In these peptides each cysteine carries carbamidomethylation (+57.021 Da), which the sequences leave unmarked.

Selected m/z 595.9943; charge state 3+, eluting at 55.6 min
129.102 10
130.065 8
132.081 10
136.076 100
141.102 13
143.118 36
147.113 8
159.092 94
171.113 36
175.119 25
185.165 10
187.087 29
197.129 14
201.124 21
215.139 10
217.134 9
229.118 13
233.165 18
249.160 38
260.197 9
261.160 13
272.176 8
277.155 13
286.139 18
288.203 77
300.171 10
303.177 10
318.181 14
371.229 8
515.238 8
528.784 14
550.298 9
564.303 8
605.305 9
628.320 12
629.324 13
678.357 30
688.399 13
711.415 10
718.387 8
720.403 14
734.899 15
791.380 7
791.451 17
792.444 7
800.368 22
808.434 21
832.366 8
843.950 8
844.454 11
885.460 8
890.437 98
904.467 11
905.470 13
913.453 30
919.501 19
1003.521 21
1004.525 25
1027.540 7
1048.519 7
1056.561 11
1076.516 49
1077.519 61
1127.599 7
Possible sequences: {"VAFLVEAHQAGIFDIR": "very high"}
Chemical formula: C83H128N22O22; Explained intensity: 28%; Protein: Protein-export protein SecB (secB, Q0KET5); Protein positions: 76-91; Protein's organism: Cupriavidus necator
Marked peaks: y2+ at 288.203; b2+ at 171.113; a2+ at 143.118; y12++ at 678.357; y1+ at 175.119; y14++ at 808.434; y8+ at 919.501; y13++ at 734.899; y6+ at 720.403; y9++ at 528.784; b3+ at 318.181; y15++ isotope at 844.454; y9+ at 1056.561; b3-H2O+ at 300.171; y4+ at 550.298; y15++ at 843.950; y10++ at 564.303; y10+ at 1127.599

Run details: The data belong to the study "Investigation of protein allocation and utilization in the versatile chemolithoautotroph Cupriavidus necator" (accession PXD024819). The specimen is from Cupriavidus necator H16. Experimental condition: strain: H16 (DSM 428); genome: GCA_000009285.2; material: whole cells; setting: chemostat steady state; medium: minimal medium, ammonium limitation (fructose carbon source); dilution rate: 0.25 per hour. The proteins had been digested by trypsin. Fragmentation by HCD; spectra measured on Q Exactive HF.